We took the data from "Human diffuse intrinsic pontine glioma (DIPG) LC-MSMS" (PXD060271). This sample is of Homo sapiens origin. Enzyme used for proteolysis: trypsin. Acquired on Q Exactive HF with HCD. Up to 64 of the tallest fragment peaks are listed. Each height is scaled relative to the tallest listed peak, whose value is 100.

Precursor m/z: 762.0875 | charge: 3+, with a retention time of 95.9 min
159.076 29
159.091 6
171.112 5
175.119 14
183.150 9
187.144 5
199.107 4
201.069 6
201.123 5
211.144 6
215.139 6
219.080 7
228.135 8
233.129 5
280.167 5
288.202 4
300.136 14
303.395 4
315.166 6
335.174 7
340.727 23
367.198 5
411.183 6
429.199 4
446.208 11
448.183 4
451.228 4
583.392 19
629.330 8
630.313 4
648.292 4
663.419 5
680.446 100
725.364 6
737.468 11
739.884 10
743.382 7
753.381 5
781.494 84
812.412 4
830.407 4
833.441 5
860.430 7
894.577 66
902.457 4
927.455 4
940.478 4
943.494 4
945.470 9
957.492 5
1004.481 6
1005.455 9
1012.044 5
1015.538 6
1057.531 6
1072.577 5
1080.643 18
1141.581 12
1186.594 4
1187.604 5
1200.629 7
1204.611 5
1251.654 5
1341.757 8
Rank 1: MSVQPTVSLGGFE(cam)ITPPVVLR 0.90
Modifications: carbamidomethylation on E13
Elemental formula: C103H170N26O30S
Mass error: +4.8 ppm
Share of listed intensity explained: 67%
Backbone bonds with an ion: 13 of 20
Protein match: Nucleophosmin (NPM1, P06748)
Organism: Homo sapiens
Fragment annotation:
m/z 680.446: y6
m/z 781.494: y7
m/z 894.577: y8
m/z 340.727: y6++
m/z 583.392: y5
m/z 1080.643: y9
m/z 175.119: y1
m/z 300.136: b3-H2O
m/z 446.208: b4
m/z 1341.757: y12
m/z 228.135: int VQ
m/z 743.382: b7
m/z 219.080: b2
m/z 725.364: b7-H2O
m/z 201.069: b2-H2O
m/z 1057.531: b11
m/z 315.166: int SVQ
m/z 215.139: int IT
m/z 187.144: int IT-CO
m/z 663.419: y6-NH3
m/z 1204.611: b12
m/z 171.112: int LG
m/z 201.123: int TV
m/z 1187.604: b12-H2O isotope
m/z 448.183: int GGFE(cam)
m/z 830.407: b8
m/z 199.107: int PT
m/z 288.202: y2
m/z 943.494: b9
m/z 1186.594: b12-H2O